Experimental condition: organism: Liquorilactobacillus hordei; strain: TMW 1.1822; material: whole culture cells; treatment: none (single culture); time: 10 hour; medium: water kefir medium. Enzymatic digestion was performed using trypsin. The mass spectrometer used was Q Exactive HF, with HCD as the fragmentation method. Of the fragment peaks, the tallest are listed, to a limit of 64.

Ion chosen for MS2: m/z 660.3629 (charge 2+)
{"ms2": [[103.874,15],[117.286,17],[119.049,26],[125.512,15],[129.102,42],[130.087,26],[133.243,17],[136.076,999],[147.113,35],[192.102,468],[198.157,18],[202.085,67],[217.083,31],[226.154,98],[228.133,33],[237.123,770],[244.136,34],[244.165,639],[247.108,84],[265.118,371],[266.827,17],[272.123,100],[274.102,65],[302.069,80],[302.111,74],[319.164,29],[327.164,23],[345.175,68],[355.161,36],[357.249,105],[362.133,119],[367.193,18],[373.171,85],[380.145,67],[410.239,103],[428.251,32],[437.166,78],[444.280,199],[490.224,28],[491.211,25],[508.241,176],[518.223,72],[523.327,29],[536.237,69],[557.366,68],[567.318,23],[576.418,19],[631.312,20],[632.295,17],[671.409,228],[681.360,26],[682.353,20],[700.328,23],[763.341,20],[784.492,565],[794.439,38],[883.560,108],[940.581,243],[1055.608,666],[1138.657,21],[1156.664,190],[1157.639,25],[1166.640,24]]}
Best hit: YTDGVLNISLPK
Probability correct: 99%
Also possible: none in contention
Mods: none
Formula: C60H98N14O19
Calculated mass: 1318.7133 Da
Mass error: -1.5 ppm
Matched intensity: 81%
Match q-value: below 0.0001
From protein: Heat-shock protein Hsp20 (BSQ49_11185, A0A3S6QRJ1)
Species: Liquorilactobacillus hordei
Identified fragments: y1+ (147.113); y2+ (244.165); y3+ (357.249); y4+ (444.280); y5+ (557.366); y6+ (671.409); y7+ (784.492); y8+ (883.560); y9+ (940.581); y10+ (1055.608); y11+ (1156.664); b2+ (265.118); b3+ (380.145); b4+ (437.166); b5+ (536.237); y1-H2O+ (129.102); y1-NH3+ (130.087); y2-H2O+ (226.154); b2-H2O+ (247.108); b3-H2O+ (362.133); b5-H2O+ (518.223); b6-H2O+ (631.312); a2+ (237.123); a5+ (508.241); int TD (217.083); int LN (228.133); int DGV (272.123); int TDG (274.102); int TDGV (373.171); int LNIS (428.251); Imm-Y (136.076)